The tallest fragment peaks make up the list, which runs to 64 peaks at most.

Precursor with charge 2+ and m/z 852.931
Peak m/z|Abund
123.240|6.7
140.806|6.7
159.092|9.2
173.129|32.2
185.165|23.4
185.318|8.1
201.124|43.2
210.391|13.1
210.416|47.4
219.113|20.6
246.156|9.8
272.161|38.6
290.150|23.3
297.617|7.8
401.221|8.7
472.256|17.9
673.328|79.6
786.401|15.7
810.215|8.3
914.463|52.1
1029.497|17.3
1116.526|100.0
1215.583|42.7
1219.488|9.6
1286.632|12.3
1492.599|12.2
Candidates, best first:
* TVAFAVSDGALPSNE(me)GR (confidence 0.50)
* TVAFAVSDGALPSNEGR(me) (confidence 0.40)
Protein: Alanine--tRNA ligase (alaS, O34526); Species: Bacillus subtilis; Observed mass: 1703.847 Da
Ion assignments, taking the likeliest candidate:
- y6, 673.33
- y7, 786.40
- y9, 914.46
- y10, 1029.50
- y11, 1116.53
- y12, 1215.58
- y13, 1286.63
- b2, 201.12
- b3, 272.16
- b4-H2O, 401.22
- b5-H2O, 472.26
- a2, 173.13
- internal AF, 219.11
- internal AFA, 290.15

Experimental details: Sample from Bacillus subtilis subsp. subtilis str. 168. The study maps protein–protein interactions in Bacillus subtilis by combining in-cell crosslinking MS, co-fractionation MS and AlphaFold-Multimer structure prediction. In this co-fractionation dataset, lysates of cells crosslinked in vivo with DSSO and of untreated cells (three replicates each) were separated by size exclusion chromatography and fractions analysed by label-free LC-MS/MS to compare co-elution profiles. Sample details: strain: 168. Proteins were subjected to digestion with trypsin. Spectrometer: Q Exactive.